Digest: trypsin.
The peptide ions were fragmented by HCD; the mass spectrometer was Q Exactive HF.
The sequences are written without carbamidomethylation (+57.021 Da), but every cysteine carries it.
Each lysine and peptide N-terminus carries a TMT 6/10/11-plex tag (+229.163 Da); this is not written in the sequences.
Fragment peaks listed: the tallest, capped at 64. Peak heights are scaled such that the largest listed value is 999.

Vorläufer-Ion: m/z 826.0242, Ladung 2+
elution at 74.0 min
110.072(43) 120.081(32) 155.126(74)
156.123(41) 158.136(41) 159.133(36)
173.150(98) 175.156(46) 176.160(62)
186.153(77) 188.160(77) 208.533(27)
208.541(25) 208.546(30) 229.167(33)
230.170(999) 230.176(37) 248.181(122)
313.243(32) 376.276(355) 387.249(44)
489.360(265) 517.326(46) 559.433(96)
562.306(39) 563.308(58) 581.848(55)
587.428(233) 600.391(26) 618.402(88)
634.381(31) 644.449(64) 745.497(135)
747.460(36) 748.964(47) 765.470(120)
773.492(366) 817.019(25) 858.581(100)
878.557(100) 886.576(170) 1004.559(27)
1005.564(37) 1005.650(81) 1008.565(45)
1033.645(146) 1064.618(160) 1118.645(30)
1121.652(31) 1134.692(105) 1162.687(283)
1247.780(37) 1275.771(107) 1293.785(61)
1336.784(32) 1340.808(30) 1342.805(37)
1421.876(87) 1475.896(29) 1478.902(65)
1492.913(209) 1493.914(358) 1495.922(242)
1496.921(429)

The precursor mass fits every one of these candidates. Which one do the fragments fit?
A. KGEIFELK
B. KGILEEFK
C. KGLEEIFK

A
Matching b and y ions: 15 for A, 5 for B and 7 for C.

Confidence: very high
Explained peaks: 230.17 (tag ion) | 773.49 (b3) | 376.28 (y1) | 1162.69 (b6) | 489.36 (y2) | 587.43 (b1) | 886.58 (b4) | 1064.62 (y7) | 1033.65 (b5) | 745.50 (a3) | 765.47 (y4) | 1275.77 (b7) | 1134.69 (a6) | 858.58 (a4) | 878.56 (y5) | 559.43 (a1) | 618.40 (y3) | 1005.65 (a5) | 644.45 (b2) | 581.85 (b6 2+) | 517.33 (b5 2+) | 1247.78 (a7) | 747.46 (y4-H2O) | 120.08 (imm(F)) | 600.39 (y3-H2O) | 817.02 (p-H2O 2+)